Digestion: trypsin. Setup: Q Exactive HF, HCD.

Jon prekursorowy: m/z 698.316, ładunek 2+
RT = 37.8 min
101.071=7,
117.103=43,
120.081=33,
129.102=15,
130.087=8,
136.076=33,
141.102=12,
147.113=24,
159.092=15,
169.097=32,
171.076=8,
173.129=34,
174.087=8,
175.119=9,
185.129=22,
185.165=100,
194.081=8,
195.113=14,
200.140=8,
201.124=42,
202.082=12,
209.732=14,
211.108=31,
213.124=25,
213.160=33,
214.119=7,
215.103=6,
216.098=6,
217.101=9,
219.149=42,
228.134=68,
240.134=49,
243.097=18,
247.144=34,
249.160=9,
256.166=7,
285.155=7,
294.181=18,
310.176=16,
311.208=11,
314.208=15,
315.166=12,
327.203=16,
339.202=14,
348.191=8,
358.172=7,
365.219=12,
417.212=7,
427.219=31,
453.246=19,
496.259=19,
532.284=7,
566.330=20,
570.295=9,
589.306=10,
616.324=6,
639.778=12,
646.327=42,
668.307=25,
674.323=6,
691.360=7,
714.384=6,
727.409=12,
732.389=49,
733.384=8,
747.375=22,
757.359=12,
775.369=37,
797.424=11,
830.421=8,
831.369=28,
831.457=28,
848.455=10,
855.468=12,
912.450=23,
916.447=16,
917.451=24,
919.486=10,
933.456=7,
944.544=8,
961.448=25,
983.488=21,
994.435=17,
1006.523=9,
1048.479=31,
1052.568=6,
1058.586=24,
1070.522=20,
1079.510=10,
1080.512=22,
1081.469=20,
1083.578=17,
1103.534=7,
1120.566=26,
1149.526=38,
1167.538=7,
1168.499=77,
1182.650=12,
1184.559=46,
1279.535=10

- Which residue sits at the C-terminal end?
  Lysine [K].

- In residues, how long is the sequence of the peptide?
  Its length is 12 residues.

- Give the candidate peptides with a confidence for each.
  VQSSYYGDMAFK [very high, 99%]

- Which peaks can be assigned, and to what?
  101.071 -> Imm-Q; 120.081 -> Imm-F; 129.102 -> y_1-H2O; 130.087 -> y_1-NH3; 136.076 -> Imm-Y; 147.113 -> y_1; 200.140 -> a_2; 211.108 -> b_2-NH3; 228.134 -> b_2; 294.181 -> y_2; 315.166 -> b_3; 348.191 -> y_3-NH3; 365.219 -> y_3; 496.259 -> y_4; 639.778 -> y_11-H2O^2; 668.307 -> y_6; 831.369 -> y_7; 994.435 -> y_8; 1081.469 -> y_9; 1168.499 -> y_10; 1279.535 -> y_11-NH3

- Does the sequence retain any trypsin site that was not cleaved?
  Missed cleavages: none.